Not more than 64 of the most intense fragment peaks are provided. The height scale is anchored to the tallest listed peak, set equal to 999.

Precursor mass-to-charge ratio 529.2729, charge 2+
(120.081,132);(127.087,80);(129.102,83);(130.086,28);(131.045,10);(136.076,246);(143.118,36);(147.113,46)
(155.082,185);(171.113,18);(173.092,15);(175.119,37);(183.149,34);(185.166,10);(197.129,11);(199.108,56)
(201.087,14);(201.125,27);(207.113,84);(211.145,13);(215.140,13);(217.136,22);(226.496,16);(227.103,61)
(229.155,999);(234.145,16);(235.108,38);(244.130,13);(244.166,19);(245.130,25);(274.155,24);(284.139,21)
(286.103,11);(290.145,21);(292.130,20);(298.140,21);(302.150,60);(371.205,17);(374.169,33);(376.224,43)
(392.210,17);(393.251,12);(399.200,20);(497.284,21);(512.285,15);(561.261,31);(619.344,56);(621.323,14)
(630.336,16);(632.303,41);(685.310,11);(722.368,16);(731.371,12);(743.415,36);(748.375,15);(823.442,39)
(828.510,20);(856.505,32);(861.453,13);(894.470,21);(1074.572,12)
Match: YAGFPEFVK
Reliability: 0.99
Monoisotopic mass: 1056.5280 Da
Mass error: +3.0 ppm
Share of listed intensity explained: 67%
Bonds covered: 6 of 8
Residues whose order the peaks leave open: P5-E6, F7-V8
Assignments: y_1 = 147.113, y_3 = 393.251, y_5 = 619.344, y_7 = 823.442, y_8 = 894.470, b_2 = 235.108, b_3 = 292.130, y_1-H2O = 129.102, y_1-NH3 = 130.086, y_2-NH3 = 229.155, y_3-NH3 = 376.224, a_2 = 207.113, internal-PE-CO = 199.108, internal-FP-CO = 217.136, internal-PE = 227.103, internal-FP = 245.130, internal-GFP = 302.150, internal-FPE = 374.169, immonium F = 120.081, immonium Y = 136.076

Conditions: Organism: Sporothrix sp. Protease for the digest: trypsin. Note that the data were acquired on Orbitrap Exploris 480 with HCD fragmentation.